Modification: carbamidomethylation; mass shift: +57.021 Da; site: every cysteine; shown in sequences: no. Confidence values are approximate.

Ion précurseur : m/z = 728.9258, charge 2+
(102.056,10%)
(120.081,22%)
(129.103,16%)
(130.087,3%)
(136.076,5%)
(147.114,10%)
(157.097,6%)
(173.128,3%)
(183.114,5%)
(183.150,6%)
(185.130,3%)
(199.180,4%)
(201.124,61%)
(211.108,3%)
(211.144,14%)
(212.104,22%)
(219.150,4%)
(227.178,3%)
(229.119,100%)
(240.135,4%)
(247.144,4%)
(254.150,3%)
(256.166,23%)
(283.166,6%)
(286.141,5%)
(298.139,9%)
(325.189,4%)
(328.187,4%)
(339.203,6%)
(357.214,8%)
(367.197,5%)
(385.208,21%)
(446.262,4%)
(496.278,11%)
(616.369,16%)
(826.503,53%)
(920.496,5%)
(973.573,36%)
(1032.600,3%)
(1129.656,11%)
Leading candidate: VEVGVFPIGIDAIK (secure, 99%)
Elemental formula: C69H113N15O19
Intensity explained: 85%
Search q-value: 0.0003
Protein: Trehalose-6-phosphate phosphatase (SMACR_07606, A0A8S9A197)
Residues: 455-468
Organism: Sordaria macrospora
Measured neutral mass: 1455.837 Da
Residues the ladder does not order: V1-E2, P7-I8, G9-I10, D11-I13
Fragment ions:
b2	229.119
a2	201.124
y8	826.503
y9	973.573
int VGV	256.166
F immonium	120.081
b4	385.208
y1-H2O	129.103
y6	616.369
int PI	211.144
y11	1129.656
int PIGID	496.278
y1	147.114
E immonium	102.056
a4	357.214
int PI-CO	183.150
int VG	157.097
int EVG	286.141
b4-H2O	367.197
b3	328.187
int VF-CO	219.150
y4	446.262
int VF	247.144
int AI	185.130
y1-NH3	130.087
b2-H2O	211.108

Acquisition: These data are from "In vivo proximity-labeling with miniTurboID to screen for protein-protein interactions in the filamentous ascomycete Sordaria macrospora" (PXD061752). Sample organism: Sordaria macrospora. Sample conditions: material: mycelium, biotin affinity-enriched proteins; medium: Biomalt maize medium. Proteolysis was carried out with trypsin. Instrument of acquisition: Q Exactive HF. These are deconvoluted peaks, so an ion of higher charge, the precursor included, can appear at its 1+ m/z.